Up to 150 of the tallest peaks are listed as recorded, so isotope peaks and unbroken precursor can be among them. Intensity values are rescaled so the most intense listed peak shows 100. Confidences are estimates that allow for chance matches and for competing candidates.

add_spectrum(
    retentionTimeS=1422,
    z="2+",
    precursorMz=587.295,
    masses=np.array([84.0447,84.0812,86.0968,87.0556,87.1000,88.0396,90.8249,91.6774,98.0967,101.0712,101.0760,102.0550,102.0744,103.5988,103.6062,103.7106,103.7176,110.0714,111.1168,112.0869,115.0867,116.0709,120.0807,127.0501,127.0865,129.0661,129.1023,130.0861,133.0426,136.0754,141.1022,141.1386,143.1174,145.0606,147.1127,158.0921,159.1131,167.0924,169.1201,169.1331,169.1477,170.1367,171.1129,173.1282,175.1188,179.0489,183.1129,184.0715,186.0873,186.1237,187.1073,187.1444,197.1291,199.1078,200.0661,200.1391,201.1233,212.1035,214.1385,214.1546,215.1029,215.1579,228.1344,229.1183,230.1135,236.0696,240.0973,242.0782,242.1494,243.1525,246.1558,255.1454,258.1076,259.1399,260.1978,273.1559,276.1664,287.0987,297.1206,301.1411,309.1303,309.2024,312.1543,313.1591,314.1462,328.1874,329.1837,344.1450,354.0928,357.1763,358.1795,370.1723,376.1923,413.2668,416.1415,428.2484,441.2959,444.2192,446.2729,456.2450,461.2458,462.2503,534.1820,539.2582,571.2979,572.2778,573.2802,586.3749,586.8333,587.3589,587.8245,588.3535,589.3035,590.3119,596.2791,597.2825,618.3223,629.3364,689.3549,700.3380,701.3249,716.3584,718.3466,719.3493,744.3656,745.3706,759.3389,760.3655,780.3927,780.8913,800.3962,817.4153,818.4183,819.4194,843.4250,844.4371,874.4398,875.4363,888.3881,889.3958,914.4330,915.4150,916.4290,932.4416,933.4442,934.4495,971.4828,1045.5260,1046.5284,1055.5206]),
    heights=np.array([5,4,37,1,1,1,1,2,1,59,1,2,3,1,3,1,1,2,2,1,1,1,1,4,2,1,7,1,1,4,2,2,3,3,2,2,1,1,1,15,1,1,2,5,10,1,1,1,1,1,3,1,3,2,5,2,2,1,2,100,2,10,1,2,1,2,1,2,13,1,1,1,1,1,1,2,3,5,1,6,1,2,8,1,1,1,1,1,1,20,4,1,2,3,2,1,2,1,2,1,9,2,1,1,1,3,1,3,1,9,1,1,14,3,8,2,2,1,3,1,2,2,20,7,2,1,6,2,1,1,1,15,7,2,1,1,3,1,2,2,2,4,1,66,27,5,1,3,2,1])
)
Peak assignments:
ion	m/z
imm. E-H2O	84.0447
imm. L/I	86.0968
imm. L/I M+1	87.1000
imm. D	88.0396
a1	101.0712
imm. E	102.0550
a1 M+1	102.0744
imm. R-NH3	112.0869
b1	129.0661
y1-NH3	158.0921
y1	175.1188
int(QG)	186.0873
int(DV-CO)	187.1073
int(ID-CO)	201.1233
int(QT-H2O)	212.1035
a2	214.1546
int(DV)	215.1029
a2 M+1	215.1579
int(ID)	229.1183
int(QT)	230.1135
int(EQ-H2O)	240.0973
b2	242.1494
b2 M+1	243.1525
int(EQ)	258.1076
y2-NH3	259.1399
y2	276.1664
int(QGQ)	314.1462
int(IDV)	328.1874
a3	329.1837
int(DVE)	344.1450
b3	357.1763
b3 M+1	358.1795
a4	428.2484
y4-NH3	444.2192
b4	456.2450
y4	461.2458
y4 M+1	462.2503
y5-H2O	571.2979
y5-NH3	572.2778
y5-NH3 M+1	573.2802
y5	589.3035
y5 M+1	590.3119
y6-H2O	700.3380
y6-NH3	701.3249
y6	718.3466
y6 M+1	719.3493
y7-NH3	800.3962
y7	817.4153
y7 M+1	818.4183
y7 M+2	819.4194
y8-H2O	914.4330
y8-NH3	915.4150
y8	932.4416
y8 M+1	933.4442
y8 M+2	934.4495
y9	1045.5260
y9 M+1	1046.5284
Sequence: (cam)-AIDVEQGQTR
Estimated confidence: likely

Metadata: Sample conditions: genotype: wild type; material: liver. The enzyme used for digestion was trypsin. Fragmentation was done with HCD.